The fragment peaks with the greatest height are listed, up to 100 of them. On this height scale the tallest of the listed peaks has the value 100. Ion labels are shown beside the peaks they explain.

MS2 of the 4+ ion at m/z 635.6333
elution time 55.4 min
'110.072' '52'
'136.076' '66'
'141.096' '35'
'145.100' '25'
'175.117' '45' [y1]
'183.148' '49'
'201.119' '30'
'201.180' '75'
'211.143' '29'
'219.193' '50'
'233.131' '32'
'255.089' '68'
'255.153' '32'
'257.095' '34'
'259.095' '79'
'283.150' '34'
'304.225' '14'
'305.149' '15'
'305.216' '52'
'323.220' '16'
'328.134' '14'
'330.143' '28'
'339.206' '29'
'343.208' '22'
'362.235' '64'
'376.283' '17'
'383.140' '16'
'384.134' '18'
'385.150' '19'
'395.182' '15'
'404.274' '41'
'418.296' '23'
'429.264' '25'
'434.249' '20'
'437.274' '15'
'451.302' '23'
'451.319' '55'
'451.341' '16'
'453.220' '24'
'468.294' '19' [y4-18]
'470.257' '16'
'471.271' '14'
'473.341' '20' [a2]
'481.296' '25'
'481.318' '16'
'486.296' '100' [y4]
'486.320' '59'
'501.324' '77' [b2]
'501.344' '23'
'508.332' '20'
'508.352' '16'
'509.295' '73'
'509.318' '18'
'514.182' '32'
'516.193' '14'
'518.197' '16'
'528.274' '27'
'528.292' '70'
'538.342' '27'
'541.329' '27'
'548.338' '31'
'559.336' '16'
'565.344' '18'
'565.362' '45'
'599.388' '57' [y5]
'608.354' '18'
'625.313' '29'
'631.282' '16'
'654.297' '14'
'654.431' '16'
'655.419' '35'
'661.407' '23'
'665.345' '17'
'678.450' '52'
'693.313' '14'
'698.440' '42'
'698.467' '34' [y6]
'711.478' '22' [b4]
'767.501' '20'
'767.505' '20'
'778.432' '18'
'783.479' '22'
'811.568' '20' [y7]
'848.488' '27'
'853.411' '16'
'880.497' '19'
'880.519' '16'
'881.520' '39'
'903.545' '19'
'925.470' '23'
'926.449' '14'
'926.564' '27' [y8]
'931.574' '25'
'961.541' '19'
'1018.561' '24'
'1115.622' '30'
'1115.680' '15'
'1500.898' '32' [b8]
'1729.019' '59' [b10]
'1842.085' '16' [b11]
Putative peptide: (itraq8)-PVPLLK(itraq8)DELDIVIPTIR 0.99
Mods: an iTRAQ 8-plex tag on the N-terminus and an iTRAQ 8-plex tag on K6; Calculated monoisotopic mass: 2538.5610 Da; Mass error: -22.4 ppm; Intensity explained: 17%; Bonds covered: 9 of 16; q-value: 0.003; Protein match: UDP-arabinopyranose mutase (Ahy_A05g024137, A0A445D5H5); Stretches of unproven order: P1-V2, P3-L4, L5-E8, P14-I16

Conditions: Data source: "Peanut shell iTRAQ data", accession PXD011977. Species sampled: Arachis hypogaea. Conditions of this sample: run type: fraction series; material: shell; extract: high-pH reversed-phase peptide fraction; itraq channels: mixed treatment conditions. The protease used was trypsin. Tandem mass spectra were obtained on TripleTOF 5600.